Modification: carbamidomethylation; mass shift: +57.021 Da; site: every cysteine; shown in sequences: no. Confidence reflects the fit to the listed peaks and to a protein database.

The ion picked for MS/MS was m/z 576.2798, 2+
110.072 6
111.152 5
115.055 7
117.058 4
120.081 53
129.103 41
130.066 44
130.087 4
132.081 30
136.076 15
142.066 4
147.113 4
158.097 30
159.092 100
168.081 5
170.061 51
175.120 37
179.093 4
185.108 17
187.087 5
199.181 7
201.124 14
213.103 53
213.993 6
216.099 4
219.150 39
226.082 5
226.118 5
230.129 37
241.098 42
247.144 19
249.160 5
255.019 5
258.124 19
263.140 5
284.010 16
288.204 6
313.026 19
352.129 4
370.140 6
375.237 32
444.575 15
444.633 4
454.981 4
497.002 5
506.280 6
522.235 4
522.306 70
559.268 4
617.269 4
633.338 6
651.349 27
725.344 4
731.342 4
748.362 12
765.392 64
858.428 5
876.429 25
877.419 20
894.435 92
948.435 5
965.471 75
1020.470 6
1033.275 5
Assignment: WAENEFSLR
Probability correct: 99%
Modified residues: none | Chemical formula: C52H74N14O16 | Calculated monoisotopic mass: 1150.5407 Da | Source protein: Transcription factor ETV6 (ETV6, P41212) | Measured neutral mass: 1150.545 Da | Order not fixed by the main ion series: none
Fragment assignments: 175.12 -> y1, 288.20 -> y2, 375.24 -> y3, 522.31 -> y4, 651.35 -> y5, 765.39 -> y6, 894.44 -> y7, 965.47 -> y8, 258.12 -> b2, 633.34 -> y5-H2O, 748.36 -> y6-NH3, 876.43 -> y7-H2O, 230.13 -> a2, 201.12 -> internal SL, 120.08 -> imm(F), 159.09 -> imm(W)

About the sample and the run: Source species: Homo sapiens. Enzyme: trypsin. Frag. method: HCD.